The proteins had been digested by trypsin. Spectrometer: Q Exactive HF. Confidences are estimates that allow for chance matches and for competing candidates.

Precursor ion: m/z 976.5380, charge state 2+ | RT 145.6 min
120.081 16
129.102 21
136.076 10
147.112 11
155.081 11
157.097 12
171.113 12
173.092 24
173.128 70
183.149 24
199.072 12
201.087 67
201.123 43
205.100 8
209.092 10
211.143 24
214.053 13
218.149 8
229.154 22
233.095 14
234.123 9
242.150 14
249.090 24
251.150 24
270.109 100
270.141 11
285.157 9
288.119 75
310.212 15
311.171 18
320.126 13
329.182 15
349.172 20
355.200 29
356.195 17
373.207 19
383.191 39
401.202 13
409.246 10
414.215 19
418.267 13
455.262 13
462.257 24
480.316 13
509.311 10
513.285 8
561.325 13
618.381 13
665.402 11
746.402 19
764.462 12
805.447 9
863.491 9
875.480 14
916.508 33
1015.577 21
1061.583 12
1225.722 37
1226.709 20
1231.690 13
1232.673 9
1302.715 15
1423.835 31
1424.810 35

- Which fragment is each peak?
  147.112 = y1 | 349.172 = y3 | 462.257 = y4 | 561.325 = y5 | 746.402 = y7 | 916.508 = y9 | 1015.577 = y10 | 1225.722 = y12 | 201.087 = b2 | 288.119 = b3 | 401.202 = b4 | 129.102 = y1-H2O | 270.109 = b3-H2O | 383.191 = b4-H2O | 1302.715 = b13-H2O | 173.092 = a2 | 373.207 = a4 | 157.097 = internal VG | 171.113 = internal GL | 173.128 = internal SI-CO | 183.149 = internal PI-CO | 201.123 = internal SI | 211.143 = internal PI | 242.150 = internal IQ | 285.157 = internal GLN | 310.212 = internal PIV | 311.171 = internal SIQ-H2O | 329.182 = internal SIQ | 356.195 = internal GLNA | 409.246 = internal PTPI | 480.316 = internal PIVGL

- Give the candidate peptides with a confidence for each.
  AESIQPTPIVGLNAVLSDK
ID confidence: 99%
Next best: nothing close

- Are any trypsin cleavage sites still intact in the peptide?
  None present.

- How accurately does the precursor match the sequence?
  The calculated m/z is 976.5386, so the error is -0.6 ppm.